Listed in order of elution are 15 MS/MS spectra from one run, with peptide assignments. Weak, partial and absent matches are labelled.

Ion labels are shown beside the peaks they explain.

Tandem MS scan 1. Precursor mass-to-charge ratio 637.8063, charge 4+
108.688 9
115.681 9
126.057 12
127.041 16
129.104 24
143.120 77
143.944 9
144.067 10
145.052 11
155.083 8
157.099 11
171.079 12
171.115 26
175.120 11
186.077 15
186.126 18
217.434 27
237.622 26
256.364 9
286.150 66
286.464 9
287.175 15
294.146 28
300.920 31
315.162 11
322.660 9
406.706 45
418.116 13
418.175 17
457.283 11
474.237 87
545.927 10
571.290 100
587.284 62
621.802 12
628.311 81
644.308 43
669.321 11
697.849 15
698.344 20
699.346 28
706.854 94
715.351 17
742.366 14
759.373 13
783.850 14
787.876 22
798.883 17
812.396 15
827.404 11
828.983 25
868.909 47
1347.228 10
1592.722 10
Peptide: none found

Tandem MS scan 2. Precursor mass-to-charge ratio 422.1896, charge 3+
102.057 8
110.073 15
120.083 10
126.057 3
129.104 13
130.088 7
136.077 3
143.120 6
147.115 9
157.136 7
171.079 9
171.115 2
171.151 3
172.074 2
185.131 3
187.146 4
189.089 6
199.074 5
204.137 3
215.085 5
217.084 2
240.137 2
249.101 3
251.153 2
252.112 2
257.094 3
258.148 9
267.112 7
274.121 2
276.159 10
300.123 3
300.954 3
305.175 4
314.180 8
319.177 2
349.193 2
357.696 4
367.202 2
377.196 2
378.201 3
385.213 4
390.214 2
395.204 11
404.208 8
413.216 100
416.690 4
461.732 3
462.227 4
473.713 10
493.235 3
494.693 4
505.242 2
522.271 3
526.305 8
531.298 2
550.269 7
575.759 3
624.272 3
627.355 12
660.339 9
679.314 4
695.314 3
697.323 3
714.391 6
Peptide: unidentified

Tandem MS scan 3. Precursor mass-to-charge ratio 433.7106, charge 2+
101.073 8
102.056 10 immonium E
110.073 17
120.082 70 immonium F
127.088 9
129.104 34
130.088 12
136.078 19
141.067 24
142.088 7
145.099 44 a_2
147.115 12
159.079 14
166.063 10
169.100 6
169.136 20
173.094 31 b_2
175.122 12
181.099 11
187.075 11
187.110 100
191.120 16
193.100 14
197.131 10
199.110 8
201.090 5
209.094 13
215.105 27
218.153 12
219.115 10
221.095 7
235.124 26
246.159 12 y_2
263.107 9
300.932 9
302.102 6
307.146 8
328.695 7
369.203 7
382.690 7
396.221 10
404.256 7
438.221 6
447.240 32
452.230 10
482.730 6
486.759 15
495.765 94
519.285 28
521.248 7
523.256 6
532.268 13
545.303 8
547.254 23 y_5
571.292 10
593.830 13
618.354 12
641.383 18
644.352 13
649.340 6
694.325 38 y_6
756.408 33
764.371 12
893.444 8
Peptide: TAFDGEAR (very weak)

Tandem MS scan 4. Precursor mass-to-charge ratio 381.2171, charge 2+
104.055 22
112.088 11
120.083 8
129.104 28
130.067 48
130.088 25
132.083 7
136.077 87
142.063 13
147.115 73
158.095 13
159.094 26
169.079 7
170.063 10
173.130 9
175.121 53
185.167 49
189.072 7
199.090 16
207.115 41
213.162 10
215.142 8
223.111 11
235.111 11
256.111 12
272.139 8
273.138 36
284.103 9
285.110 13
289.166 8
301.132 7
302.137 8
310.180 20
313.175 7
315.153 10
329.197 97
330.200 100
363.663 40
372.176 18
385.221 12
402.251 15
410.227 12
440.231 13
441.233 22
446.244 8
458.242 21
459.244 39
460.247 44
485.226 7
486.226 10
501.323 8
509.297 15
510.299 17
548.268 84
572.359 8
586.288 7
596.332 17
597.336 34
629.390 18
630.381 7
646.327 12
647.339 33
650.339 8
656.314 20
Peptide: not identified

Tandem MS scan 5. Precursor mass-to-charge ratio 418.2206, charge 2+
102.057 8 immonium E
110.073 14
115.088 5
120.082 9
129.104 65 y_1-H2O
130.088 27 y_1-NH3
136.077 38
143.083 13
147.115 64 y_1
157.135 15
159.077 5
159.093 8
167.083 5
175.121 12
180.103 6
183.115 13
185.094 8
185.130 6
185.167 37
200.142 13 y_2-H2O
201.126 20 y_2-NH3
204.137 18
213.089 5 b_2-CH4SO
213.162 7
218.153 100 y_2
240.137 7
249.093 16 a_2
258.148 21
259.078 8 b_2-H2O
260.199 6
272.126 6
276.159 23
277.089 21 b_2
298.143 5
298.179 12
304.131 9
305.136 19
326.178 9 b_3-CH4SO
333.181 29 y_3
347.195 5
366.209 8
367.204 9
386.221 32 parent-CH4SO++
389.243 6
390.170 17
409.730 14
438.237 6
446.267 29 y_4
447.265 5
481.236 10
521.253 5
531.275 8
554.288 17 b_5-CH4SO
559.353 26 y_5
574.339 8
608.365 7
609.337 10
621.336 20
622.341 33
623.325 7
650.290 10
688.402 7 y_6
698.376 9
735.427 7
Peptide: M[+15.9949]EIIDAK (strong)

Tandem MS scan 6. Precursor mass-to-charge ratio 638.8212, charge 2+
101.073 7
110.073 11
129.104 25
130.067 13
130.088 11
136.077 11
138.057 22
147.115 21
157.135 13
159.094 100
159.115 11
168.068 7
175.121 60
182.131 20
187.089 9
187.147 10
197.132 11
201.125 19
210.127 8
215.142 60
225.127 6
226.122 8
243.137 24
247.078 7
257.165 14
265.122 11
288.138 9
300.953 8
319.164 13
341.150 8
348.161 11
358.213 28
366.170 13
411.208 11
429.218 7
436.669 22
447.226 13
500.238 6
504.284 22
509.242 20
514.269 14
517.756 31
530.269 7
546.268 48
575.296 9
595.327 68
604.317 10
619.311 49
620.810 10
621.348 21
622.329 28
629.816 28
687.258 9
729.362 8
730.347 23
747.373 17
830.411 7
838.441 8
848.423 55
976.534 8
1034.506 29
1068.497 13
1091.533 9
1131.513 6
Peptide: unknown

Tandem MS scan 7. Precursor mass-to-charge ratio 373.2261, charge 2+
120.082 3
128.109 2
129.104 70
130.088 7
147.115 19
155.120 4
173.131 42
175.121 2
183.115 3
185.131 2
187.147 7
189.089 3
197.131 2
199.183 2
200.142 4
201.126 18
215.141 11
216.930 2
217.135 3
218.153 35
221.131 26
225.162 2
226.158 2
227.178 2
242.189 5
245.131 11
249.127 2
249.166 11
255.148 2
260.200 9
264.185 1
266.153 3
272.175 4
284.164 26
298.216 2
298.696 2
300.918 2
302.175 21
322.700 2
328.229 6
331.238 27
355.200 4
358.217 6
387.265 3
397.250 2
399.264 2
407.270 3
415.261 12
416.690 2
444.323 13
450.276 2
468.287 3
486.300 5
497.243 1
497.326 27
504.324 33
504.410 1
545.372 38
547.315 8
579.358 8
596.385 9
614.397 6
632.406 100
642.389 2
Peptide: unidentified

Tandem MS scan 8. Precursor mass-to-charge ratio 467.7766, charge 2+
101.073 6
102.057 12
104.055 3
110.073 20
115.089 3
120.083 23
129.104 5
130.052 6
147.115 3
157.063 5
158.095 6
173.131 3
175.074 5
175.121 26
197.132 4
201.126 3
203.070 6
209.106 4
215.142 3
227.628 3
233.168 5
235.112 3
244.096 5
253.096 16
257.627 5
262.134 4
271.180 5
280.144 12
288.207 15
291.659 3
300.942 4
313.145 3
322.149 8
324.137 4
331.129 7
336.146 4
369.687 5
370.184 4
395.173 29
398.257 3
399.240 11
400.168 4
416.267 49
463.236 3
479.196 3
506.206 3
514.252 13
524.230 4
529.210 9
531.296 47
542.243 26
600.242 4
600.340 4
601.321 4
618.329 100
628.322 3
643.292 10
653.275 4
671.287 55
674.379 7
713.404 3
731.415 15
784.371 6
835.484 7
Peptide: no confident match

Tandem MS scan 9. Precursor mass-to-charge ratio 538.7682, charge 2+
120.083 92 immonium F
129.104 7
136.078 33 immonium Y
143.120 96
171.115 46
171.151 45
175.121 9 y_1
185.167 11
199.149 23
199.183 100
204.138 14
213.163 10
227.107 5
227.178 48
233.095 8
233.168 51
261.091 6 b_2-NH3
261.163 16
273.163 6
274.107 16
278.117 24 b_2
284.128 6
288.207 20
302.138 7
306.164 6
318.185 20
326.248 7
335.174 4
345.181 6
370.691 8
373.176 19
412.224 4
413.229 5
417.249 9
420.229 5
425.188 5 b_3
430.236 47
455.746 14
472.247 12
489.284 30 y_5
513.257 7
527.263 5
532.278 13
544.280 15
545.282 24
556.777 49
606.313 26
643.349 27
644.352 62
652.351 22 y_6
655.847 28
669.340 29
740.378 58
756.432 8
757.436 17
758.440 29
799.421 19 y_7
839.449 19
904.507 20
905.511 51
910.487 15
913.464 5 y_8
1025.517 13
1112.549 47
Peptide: YNFYGISGR (strong)

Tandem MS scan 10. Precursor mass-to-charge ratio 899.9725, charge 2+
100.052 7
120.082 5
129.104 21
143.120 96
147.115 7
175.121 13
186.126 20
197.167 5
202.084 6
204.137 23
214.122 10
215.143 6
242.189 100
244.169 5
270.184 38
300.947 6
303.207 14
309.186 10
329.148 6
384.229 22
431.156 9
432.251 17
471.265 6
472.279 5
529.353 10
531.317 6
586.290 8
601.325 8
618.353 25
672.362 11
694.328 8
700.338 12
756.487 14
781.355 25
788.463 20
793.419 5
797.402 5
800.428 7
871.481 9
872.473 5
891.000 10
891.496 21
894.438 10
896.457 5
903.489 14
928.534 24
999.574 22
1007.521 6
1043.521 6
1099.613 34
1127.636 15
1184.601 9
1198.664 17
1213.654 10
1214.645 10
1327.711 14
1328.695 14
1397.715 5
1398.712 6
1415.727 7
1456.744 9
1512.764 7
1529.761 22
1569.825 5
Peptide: none found

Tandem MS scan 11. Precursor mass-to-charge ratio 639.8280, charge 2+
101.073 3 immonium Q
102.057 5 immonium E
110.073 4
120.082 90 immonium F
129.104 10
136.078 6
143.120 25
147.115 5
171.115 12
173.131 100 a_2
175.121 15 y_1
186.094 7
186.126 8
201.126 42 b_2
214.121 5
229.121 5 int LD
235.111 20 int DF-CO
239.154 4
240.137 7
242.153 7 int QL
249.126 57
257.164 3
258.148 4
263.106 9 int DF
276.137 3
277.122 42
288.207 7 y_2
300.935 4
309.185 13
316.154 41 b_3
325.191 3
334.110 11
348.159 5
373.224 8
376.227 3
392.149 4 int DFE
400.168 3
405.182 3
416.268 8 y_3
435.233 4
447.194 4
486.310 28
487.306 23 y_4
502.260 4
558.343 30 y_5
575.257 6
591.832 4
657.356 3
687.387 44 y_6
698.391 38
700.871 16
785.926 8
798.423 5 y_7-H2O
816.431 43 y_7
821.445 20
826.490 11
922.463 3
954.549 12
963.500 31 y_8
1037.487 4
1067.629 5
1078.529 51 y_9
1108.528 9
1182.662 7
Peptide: SLDFEEAAQLR (very strong)
Likely also present: FEAGISMDIQKPDLPTR, 3+, precursor 640.01. Ions: b_2 277.122, b_3 348.159, y_3 373.224, b_4 405.182, y_4 486.310, y_6 698.391, y_7 826.490, y_8 954.549, y_9 1067.629, y_10 1182.662

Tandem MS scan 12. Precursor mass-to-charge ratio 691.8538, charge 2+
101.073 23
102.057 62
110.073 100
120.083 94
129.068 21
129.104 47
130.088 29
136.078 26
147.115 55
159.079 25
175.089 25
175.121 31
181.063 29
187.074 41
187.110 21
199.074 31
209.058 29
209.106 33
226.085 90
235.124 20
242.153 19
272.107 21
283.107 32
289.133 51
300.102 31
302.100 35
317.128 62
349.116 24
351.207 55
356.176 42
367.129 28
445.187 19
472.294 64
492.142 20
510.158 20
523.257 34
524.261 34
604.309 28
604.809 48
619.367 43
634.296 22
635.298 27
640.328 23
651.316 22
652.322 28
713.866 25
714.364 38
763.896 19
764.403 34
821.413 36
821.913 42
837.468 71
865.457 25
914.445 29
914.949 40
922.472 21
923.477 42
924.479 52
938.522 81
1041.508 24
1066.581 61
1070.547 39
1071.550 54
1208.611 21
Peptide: unknown

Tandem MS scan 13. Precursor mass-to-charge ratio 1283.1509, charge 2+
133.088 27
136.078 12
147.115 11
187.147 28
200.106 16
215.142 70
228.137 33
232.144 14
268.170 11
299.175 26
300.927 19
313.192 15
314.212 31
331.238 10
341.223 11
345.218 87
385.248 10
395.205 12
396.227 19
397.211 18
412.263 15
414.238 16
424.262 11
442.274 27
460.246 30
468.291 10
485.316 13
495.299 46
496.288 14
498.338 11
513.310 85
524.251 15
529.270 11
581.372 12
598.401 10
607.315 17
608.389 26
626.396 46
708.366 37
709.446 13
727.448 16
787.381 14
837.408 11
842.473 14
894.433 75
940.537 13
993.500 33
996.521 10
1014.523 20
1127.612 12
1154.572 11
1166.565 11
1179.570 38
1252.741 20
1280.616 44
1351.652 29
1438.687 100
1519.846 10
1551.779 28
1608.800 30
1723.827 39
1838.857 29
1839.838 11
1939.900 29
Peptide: unassigned

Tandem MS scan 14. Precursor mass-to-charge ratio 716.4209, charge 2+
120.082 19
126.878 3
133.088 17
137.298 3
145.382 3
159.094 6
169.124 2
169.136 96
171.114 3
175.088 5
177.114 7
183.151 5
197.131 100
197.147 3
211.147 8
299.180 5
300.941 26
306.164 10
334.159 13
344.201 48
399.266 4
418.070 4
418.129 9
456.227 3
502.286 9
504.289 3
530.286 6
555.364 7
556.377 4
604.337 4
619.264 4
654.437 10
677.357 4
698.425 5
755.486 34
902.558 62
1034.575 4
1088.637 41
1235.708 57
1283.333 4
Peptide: unidentified

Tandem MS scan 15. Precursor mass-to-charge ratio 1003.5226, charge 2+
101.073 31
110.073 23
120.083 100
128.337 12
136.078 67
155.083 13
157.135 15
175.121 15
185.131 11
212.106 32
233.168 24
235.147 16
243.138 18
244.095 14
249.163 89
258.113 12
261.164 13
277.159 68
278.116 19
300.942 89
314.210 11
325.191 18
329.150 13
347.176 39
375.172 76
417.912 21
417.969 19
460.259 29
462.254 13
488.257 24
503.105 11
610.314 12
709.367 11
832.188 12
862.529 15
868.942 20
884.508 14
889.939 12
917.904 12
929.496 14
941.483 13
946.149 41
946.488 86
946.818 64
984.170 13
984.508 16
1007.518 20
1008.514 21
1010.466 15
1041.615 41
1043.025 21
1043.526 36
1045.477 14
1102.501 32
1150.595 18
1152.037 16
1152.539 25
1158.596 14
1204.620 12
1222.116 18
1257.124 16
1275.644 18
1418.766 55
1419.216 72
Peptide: unassigned

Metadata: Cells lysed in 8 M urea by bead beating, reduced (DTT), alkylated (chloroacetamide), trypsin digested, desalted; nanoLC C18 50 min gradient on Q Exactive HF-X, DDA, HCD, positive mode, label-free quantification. Digested with trypsin. The instrument was Q Exactive HF-X, and the fragmentation method was HCD.